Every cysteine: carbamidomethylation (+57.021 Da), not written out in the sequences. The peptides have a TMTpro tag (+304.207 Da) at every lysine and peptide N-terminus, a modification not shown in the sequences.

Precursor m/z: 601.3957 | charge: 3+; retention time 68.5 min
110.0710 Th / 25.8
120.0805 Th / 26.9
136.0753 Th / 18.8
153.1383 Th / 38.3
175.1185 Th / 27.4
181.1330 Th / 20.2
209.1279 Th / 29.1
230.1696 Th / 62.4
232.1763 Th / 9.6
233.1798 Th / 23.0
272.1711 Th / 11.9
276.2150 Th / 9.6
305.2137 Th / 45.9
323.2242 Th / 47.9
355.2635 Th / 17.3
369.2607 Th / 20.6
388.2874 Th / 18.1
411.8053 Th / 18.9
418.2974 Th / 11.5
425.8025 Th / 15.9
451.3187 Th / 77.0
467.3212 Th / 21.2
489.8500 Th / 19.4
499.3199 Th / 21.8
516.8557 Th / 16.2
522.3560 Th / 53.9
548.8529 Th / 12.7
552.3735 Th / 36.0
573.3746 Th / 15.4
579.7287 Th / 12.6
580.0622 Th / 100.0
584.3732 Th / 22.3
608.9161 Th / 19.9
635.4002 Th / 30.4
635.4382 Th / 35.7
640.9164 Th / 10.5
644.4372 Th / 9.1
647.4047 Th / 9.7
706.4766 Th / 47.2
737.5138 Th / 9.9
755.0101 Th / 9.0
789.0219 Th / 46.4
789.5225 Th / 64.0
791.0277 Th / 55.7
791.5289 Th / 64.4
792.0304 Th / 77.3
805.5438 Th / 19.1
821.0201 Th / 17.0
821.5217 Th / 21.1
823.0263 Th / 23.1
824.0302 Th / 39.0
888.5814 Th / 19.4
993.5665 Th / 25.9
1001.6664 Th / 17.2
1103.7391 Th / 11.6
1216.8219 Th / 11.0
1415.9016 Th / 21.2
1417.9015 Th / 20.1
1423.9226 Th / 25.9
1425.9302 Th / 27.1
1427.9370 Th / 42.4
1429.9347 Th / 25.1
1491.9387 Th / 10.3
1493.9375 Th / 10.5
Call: KLM[+15.9949]VALAK
Assignment confidence: very strong
Competing matches: none in contention
Calculated mass: 1801.1681 Da; Precursor error: -1.6 ppm
Matched peaks:
580.0622 → parent-CH4SO^3
451.3187 → y1
522.3560 → y2
706.4766 → y4
305.2137 → cleaved tag
635.4382 → y3
584.3732 → b5^2
499.3199 → b3^2
369.2607 → b1^2
888.5814 → y6-CH4SO
805.5438 → y5
1001.6664 → y7-CH4SO
425.8025 → b2^2
548.8529 → b4^2
1103.7391 → b5-CH4SO
1216.8219 → b6-CH4SO
640.9164 → b6^2
737.5138 → b1

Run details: Sample: Homo sapiens. The digesting enzyme was trypsin. Instrument used: Orbitrap Exploris 480. Fragmentation used: HCD.